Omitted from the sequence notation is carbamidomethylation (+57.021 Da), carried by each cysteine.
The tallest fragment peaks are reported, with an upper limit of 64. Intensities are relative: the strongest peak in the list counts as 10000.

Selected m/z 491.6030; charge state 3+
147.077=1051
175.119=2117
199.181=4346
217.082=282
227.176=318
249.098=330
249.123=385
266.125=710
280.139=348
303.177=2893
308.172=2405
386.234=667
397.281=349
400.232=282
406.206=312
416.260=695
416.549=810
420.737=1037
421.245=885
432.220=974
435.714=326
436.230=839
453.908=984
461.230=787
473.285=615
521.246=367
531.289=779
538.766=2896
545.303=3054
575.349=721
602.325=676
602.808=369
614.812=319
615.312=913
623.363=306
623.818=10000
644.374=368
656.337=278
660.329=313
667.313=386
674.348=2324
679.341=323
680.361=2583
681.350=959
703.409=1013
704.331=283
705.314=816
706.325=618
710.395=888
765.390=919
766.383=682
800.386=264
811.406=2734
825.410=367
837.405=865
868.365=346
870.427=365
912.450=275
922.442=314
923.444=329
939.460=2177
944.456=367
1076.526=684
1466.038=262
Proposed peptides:
1. LIK[Acetyl]HQHELEQR (prob. 90%)
2. [Acetyl]-LIKHQHELEQR (prob. 10%)
These differ only in where the modification sits.
Modified residues: acetylation on K3 | Theoretical neutral mass: 1471.7896 Da | Precursor mass error: -1.6 ppm | Backbone bonds with an ion: 10 of 10 | Protein: Coiled-coil domain-containing protein 186 (CCDC186, Q7Z3E2) | Order taken from the database: none
Ions assigned (top candidate): 175.119 y1, 199.181 a2, 227.176 b2, 266.125 internal HQ, 303.177 y2, 308.172 internal K[Acetyl]H, 397.281 b3, 400.232 b6²⁺, 406.206 y6²⁺, 432.220 y3, 436.230 internal K[Acetyl]HQ, 453.908 y10³⁺, 461.230 y7-H2O²⁺, 538.766 y8²⁺, 545.303 y4, 614.812 y9-H2O²⁺, 623.818 y9²⁺, 656.337 y5-H2O, 674.348 y5, 680.361 y10²⁺, 811.406 y6, 922.442 y7-NH3, 923.444 y7-NH3 isotope, 939.460 y7, 1076.526 y8

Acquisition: Sample species: Homo sapiens. The protease here was trypsin. Dissociation method: HCD.